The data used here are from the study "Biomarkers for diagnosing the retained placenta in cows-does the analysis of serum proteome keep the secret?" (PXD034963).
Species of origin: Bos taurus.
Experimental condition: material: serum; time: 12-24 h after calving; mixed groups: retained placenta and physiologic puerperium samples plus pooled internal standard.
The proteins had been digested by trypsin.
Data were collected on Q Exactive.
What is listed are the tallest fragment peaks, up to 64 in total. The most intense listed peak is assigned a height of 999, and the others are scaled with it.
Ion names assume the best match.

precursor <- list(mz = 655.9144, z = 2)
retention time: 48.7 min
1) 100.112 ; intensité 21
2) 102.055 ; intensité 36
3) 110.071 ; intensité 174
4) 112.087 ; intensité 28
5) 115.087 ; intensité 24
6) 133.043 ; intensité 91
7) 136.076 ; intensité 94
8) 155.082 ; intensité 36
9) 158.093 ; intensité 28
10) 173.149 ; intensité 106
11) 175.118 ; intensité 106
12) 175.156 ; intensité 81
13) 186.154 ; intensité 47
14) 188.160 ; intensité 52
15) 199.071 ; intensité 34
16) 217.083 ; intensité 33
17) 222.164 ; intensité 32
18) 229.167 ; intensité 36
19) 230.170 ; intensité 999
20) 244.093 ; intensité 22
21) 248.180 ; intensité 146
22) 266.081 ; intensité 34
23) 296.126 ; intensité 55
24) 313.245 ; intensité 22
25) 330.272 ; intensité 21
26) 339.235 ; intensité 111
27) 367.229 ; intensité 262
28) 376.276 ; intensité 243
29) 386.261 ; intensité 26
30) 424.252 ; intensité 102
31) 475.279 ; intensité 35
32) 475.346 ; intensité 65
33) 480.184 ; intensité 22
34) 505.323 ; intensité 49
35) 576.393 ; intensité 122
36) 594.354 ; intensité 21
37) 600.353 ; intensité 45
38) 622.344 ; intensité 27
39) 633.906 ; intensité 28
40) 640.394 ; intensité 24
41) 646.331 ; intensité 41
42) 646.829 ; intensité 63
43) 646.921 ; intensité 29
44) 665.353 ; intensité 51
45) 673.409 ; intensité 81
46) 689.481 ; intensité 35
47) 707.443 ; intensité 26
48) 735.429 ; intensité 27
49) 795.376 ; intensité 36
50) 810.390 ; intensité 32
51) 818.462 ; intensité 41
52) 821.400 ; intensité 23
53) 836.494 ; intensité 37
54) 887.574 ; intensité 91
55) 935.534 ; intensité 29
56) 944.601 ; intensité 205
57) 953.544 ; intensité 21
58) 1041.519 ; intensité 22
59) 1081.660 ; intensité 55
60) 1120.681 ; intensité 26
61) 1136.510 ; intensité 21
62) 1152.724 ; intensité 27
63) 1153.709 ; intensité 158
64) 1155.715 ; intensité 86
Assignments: 110.071 H immonium; 230.170 tag ion; 339.235 a1; 367.229 b1; 376.276 y1; 424.252 b2; 475.346 y2; 576.393 y3; 594.354 a4; 622.344 b4; 646.921 p-H2O²⁺; 689.481 y4; 707.443 a5; 735.429 b5; 818.462 b6-H2O; 836.494 b6; 887.574 y6; 935.534 b7; 944.601 y7
Hits:
1) [TMT6plex]-HGPTITVK[TMT6plex]	very high
Mods: a TMT 6/10/11-plex tag on the N-terminus and a TMT 6/10/11-plex tag on K8
Explained intensity: 55%
Bond coverage: 6 of 7
Precursor neutral mass: 1309.814 Da